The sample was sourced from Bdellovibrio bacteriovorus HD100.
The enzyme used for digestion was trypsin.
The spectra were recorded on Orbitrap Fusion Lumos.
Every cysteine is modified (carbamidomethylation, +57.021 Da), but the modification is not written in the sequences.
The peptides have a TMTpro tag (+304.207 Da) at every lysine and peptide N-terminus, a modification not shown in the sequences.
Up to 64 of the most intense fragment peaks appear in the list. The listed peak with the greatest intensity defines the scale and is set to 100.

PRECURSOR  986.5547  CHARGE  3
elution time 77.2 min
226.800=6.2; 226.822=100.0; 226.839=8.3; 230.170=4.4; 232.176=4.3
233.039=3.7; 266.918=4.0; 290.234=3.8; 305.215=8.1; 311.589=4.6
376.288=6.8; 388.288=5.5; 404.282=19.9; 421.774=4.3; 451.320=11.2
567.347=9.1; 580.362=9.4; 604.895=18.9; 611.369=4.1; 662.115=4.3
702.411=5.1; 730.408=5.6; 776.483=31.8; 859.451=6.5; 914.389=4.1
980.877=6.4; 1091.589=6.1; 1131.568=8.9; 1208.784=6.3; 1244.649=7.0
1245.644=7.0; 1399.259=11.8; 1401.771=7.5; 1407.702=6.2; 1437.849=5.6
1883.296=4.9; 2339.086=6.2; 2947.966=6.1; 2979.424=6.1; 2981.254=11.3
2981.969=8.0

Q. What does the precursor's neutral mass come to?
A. 2956.642 Da, found by subtracting 1.00728 from the m/z and multiplying the difference by 3.

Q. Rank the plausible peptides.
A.
- VYYENGTLYINDKPVEK [near certain, 99%]

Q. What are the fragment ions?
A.
776.483 y4
404.282 b1
604.895 y5²⁺
451.320 y1
580.362 y2
567.347 b2
1131.568 b7
305.215 intact tag
1245.644 b16-NH3²⁺
1244.649 b8
376.288 a1
859.451 b4
980.877 parent-NH3³⁺
1208.784 y5
1407.702 b9
1091.589 b13²⁺
1437.849 y7
730.408 b3
702.411 a3

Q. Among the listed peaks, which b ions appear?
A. b1, b2, b3, b4, b7, b8, b9 and b13.

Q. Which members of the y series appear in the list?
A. y1, y2, y4, y5 and y7.

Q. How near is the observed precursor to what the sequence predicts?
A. m/z (calc) = 986.5529; error = +1.9 ppm.